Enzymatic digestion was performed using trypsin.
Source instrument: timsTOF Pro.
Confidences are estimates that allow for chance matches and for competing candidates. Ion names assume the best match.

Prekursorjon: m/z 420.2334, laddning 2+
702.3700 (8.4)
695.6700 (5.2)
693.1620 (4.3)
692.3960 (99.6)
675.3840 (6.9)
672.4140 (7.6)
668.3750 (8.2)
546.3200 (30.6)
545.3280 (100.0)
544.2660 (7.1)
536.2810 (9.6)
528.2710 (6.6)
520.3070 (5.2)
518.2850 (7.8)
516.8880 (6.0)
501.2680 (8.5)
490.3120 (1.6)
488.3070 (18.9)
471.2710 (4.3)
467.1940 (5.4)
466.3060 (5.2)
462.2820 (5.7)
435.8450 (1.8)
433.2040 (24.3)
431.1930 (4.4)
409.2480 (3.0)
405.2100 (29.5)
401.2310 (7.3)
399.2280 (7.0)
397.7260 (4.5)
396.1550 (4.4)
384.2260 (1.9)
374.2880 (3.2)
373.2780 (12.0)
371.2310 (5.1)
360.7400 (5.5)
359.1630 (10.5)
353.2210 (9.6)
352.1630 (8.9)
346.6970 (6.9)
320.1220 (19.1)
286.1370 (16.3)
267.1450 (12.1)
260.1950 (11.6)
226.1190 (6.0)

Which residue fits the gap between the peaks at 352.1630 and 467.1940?
Gap of 115.0310 observed, consistent with residue mass 115.0269 for aspartate (D).

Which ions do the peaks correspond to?
260.1950: y2
373.2780: y3
488.3070: y4
545.3280: y5
692.3960: y6
346.6970: y6^2
352.1630: b3
467.1940: b4
267.1450: a2
286.1370: internal GDL
320.1220: internal FGD
433.2040: internal FGDL

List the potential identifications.
FFGDLIK
ID confidence: 0.98

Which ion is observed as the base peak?
The m/z 545.3280 peak is y5, meaning the last 5 residues (GDLIK), charge 1+.

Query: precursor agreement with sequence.
The theoretical m/z is 420.2367, which gives an error of -7.9 ppm.

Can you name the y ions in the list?
y2, y3, y4, y5 and y6.